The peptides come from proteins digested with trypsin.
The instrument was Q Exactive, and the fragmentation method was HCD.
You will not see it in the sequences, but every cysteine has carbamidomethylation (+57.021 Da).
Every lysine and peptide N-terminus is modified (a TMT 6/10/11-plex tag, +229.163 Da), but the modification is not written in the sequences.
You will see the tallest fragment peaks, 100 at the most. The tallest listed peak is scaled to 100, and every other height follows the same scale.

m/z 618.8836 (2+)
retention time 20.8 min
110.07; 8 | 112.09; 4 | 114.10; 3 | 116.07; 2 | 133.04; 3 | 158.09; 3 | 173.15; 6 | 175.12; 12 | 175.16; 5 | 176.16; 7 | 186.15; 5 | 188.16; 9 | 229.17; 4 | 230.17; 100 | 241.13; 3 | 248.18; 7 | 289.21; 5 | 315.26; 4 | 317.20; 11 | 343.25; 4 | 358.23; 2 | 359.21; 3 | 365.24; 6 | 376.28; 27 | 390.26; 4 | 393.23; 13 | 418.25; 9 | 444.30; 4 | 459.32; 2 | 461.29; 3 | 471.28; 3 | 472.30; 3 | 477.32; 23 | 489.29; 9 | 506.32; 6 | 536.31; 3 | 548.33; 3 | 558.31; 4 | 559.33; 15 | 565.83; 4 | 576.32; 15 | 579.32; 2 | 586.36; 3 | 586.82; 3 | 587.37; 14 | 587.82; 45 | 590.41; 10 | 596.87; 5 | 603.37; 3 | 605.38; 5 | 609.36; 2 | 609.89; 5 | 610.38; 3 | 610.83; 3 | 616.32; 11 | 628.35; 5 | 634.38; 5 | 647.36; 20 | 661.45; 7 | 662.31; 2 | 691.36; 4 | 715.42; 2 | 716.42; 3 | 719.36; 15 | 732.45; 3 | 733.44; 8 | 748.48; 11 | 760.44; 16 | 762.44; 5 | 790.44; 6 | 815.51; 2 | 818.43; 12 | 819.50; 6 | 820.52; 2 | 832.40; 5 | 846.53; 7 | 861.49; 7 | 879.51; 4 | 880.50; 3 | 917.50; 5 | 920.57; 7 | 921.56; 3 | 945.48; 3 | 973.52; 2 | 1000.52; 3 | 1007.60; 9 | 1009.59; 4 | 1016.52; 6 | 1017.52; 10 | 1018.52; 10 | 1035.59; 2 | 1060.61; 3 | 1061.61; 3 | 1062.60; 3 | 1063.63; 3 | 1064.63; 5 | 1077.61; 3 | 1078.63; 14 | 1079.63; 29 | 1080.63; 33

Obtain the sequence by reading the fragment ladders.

The 2+ precursor ion, m/z 618.8836, has neutral mass 1235.753 Da.

Stepping through the y ions from the C-terminus, beginning from water plus a proton (19.018):
y1 376.28: +357.26 = K(+229.16)
y2 477.32: +101.04 = T
y3 590.41: +113.09 = L/I
y4 661.45: +71.04 = A
y5 748.48: +87.03 = S
y7 920.57: +172.09 = a mass that would fit A + T
Gap between the last y ion and the whole peptide (MH+): 316.19 = S with the terminal +229.16

b ions, from the N-terminus, starting at a proton (1.007):
b1 317.20: +316.19 = S with the terminal +229.16
b2 418.25: +101.05 = T
b3 489.29: +71.04 = A
b4 576.32: +87.03 = S
b5 647.36: +71.04 = A
b6 760.44: +113.08 = L/I
b7 861.49: +101.05 = T
(MH+ - H2O) less the final b ion: 357.26 = K(+229.16)

Match = STASALTK, mass (calc.) = 1235.749 Da. The masses do not tell L from I, so that choice is not read from the ladders.

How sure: very strong, 99%
Peak assignments: intact tag = 230.17, a1 = 289.21, b1 = 317.20, y1 = 376.28, a2 = 390.26, b2 = 418.25, y2-H2O = 459.32, b3-H2O = 471.28, y2 = 477.32, b3 = 489.29, a4 = 548.33, b4-H2O = 558.31, b4 = 576.32, y3 = 590.41, prec-NH3(2+) = 610.38, b5 = 647.36, y4 = 661.45, a6 = 732.45, y5 = 748.48, b6 = 760.44, b7 = 861.49, y7 = 920.57